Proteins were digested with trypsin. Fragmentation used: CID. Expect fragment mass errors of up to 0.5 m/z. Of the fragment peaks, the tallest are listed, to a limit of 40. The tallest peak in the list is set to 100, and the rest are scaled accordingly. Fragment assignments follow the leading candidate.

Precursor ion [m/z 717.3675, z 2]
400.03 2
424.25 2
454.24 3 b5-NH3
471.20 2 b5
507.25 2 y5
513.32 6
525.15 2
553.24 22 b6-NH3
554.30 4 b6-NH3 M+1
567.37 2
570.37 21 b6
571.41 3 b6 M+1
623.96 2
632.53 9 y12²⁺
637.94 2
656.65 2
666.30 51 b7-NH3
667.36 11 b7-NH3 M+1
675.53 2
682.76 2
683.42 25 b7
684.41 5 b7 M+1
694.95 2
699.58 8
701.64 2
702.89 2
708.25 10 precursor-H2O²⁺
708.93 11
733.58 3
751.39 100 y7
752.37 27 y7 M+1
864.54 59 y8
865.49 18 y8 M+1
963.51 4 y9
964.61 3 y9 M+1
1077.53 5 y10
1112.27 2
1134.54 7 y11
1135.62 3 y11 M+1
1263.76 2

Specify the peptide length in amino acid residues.
14 residues in total.

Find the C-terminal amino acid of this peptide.
The residue is lysine (K).

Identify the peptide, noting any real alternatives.
* AVEGNVIPFDSSAK (confidence 0.99)

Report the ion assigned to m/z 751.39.
Assignment for m/z 751.39: y7, i.e. the last 7 residues (PFDSSAK), charge 1+.

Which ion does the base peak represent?
Peak at m/z 751.39, assigned y7: the last 7 residues (PFDSSAK), charge 1+.

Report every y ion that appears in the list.
y5, y7, y8, y9, y10, y11 and y12.

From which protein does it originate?
Cellobiose phosphorylase (SAMN02745229_03501, A0A1M6DC32, Butyrivibrio fibrisolvens), residues 789 to 802.